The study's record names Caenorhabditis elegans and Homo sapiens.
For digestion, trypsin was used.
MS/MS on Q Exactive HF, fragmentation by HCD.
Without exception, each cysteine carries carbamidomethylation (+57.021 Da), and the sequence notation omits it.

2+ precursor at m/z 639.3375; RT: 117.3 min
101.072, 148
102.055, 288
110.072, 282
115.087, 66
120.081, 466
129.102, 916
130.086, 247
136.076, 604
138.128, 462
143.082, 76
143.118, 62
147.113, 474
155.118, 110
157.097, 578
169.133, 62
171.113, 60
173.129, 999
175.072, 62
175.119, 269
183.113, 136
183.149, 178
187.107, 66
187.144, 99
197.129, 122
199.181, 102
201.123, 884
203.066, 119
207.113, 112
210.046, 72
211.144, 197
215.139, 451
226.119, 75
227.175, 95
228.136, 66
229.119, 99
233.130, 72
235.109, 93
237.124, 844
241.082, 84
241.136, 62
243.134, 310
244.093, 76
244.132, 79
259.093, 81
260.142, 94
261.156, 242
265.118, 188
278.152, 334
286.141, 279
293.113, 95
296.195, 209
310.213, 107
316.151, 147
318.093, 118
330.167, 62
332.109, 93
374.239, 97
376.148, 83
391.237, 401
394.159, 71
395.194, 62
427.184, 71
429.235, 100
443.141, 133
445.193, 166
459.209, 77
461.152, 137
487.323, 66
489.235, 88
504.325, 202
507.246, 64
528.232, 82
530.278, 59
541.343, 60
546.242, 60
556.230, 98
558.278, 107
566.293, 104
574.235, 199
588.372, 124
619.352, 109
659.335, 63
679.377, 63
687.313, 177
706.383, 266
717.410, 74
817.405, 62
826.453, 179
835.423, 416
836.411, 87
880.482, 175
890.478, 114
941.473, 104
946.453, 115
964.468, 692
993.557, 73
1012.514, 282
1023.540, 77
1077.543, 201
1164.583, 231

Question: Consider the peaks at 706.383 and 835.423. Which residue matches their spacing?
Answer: The spacing comes out at 129.040. That corresponds to glutamate (E), residue mass 129.043.

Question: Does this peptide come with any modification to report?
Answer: No reportable modification.

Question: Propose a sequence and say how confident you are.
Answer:
1) LSIEESDILMK - confident

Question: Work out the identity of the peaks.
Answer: y1 +K = 147.113, y2 +M = 278.152, y3 +L = 391.237, y4 +I = 504.325, y5 +D = 619.352, y6 +S = 706.383, y7 +E = 835.423, y8 +E = 964.468, y9 +I = 1077.543, y10 +S = 1164.583, b2 +LS = 201.123, y1-H2O = 129.102, y1-NH3 = 130.086, y2-H2O = 260.142, y7-H2O = 817.405, y8-H2O = 946.453, y9-H2O(2+) = 530.278, b2-H2O = 183.113, b3-H2O = 296.195, a2 = 173.129, internal SDI = 316.151, internal SIE = 330.167, internal ESD = 332.109, internal SDIL = 429.235, internal ESDI = 445.193, internal SIEE = 459.209, internal EESD = 461.152, Imm-E = 102.055
Probable second peptide in the scan: GVEIYETLINK, 2+, precursor 639.85. Ions: b2 = 157.097, y2 = 261.156, b3 = 286.141, y3 = 374.239, y4 = 487.323, y5 = 588.372, y6 = 717.410, y7 = 880.482, y8 = 993.557